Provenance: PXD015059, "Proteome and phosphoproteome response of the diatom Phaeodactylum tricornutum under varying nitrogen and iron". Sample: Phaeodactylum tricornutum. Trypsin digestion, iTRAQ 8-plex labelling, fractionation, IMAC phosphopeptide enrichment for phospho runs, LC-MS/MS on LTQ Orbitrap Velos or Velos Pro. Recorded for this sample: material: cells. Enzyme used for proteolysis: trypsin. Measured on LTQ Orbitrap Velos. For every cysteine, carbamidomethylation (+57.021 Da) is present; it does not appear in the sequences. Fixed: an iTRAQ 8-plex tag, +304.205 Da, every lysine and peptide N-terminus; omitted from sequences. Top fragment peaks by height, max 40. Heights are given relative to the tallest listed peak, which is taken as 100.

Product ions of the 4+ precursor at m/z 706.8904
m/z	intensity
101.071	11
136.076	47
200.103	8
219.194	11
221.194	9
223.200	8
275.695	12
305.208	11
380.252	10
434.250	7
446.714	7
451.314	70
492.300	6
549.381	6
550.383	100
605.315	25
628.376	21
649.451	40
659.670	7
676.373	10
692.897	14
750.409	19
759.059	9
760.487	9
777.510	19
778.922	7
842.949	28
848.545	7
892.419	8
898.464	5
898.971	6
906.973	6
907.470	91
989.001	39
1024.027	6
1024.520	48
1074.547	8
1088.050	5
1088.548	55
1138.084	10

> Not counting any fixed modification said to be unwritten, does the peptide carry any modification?
None to report.

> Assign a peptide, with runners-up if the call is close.
ELEFKEDGQEYAQVVK
ID confidence: 0.99

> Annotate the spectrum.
{"y1": 451.314, "y2": 550.383, "y2++": 275.695, "y3": 649.451, "y4": 777.510, "y5": 848.545, "b1": 434.250, "b3": 676.373, "b5++": 628.376, "b6++": 692.897, "b7++": 750.409, "b8++": 778.922, "b9++": 842.949, "b10++": 907.470, "b11++": 989.001, "b12++": 1024.520, "b13++": 1088.548, "b14++": 1138.084, "y4-NH3": 760.487, "b10-H2O++": 898.464, "internal AQ": 200.103, "imm(Q)": 101.071, "imm(Y)": 136.076, "cleaved tag": 305.208, "b10-H2O++ isotope": 898.971}

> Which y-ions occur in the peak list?
y1, y2, y3, y4 and y5.

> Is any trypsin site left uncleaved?
The count is 1, after K5.

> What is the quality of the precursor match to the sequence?
Calculation gives m/z 706.8928, hence an error of -3.5 ppm.